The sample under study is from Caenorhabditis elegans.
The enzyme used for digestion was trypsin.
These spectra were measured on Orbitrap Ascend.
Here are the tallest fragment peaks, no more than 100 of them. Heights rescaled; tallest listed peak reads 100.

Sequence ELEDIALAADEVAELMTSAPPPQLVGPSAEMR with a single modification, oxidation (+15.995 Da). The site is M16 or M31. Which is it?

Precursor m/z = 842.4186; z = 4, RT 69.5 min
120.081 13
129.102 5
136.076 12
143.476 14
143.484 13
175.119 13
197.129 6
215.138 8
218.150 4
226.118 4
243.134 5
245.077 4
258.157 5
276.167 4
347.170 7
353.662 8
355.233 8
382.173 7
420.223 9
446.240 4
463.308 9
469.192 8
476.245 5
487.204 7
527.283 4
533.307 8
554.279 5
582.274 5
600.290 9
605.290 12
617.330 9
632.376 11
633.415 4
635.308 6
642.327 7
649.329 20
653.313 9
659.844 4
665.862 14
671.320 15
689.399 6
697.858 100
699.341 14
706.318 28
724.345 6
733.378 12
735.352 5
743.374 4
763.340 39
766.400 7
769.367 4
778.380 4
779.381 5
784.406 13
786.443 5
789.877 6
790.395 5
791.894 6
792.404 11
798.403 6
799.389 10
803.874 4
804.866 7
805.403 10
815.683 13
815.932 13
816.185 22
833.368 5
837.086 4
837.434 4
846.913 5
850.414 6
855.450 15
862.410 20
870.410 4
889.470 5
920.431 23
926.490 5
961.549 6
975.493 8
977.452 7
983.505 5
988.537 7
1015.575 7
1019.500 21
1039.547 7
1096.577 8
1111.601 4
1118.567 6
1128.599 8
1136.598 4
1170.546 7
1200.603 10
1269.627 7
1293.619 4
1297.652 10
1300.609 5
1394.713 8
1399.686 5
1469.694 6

M31 fits y13 2+ at 697.858, y6 at 706.318 and y7 at 763.340; the alternative, M16, fails to. Answer: M31 (ELEDIALAADEVAELMTSAPPPQLVGPSAEM[Oxidation]R).

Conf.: confident
What each peak is:
175.119	y1
215.138	a2
226.118	internal PQ
243.134	b2
245.077	internal ED
258.157	y2-CH4SO
353.662	y6 2+
382.173	y7 2+
420.223	internal PPPQ
469.192	b4-H2O
487.204	b4
533.307	internal PPPQL
582.274	b5-H2O
600.290	b5
617.330	y12-CH4SO 2+
632.376	internal PPPQLV
649.329	y12 2+
653.313	b6-H2O
665.862	y13-CH4SO 2+
671.320	b6
697.858	y13 2+
699.341	y7-CH4SO
706.318	y6
733.378	y14 2+
763.340	y7
766.400	b7-H2O
784.406	b7
837.434	b8-H2O
855.450	b8
862.410	y8
926.490	b9
975.493	y9
1039.547	y10-CH4SO
1136.598	y11-CH4SO
1170.546	b11
1200.603	y11
1269.627	b12
1297.652	y12
1394.713	y13
1469.694	b14